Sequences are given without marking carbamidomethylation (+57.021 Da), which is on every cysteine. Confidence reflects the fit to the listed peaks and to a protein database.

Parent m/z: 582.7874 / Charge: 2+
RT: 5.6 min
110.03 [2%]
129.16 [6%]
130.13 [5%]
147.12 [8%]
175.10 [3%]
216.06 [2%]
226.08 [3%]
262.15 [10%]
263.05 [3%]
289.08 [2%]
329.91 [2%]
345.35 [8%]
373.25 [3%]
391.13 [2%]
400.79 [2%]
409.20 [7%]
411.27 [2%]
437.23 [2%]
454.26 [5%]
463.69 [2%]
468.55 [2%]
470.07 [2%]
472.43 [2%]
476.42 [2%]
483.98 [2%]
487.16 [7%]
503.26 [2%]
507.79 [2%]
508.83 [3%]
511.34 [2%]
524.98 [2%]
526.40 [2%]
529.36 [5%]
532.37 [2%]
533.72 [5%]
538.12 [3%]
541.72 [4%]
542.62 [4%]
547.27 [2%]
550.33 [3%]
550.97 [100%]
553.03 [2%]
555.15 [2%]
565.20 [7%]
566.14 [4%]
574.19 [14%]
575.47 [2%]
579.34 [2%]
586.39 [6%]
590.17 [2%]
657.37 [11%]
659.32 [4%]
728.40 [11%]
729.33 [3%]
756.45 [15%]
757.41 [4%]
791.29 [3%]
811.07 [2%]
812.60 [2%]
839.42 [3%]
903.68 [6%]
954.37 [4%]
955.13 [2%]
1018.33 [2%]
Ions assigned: 147.12 is y1; 262.15 is y2; 391.13 is y3-18; 409.20 is y3; 487.16 is b4; 579.34 is y5; 586.39 is b5; 657.37 is b6; 728.40 is a7; 756.45 is b7; 757.41 is b7 13C
Peptide: RNSEVAVM[+15.9949]DK
Chance of being right: 0.99
Molecular formula: C46H81N15O18S; Precursor mass error: -0.2 ppm; Intensity explained: 24%; Backbone bonds with an ion: 6 of 9; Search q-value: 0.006; Protein match: Apoptosis-stimulating of p53 protein 2 (TP53BP2, Q13625); Position in protein: 294-303

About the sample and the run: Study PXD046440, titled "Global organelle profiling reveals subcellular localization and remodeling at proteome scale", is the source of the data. The study covers Homo sapiens and Human coronavirus OC43. The study maps the subcellular location of human proteins by immuno-capture of organelles and subcellular structures from HEK293 cells carrying CRISPR-introduced endogenous tags, followed by mass spectrometry. It also profiles how protein localization changes after infection with coronavirus OC43. A centrifugation-based nuclear/organelle/cytosol fractionation complements the immunoprecipitations. The proteins were cleaved with trypsin. MS instrument: Orbitrap Fusion Lumos | fragmentation: HCD. Expect fragment mass errors of up to 0.5 m/z.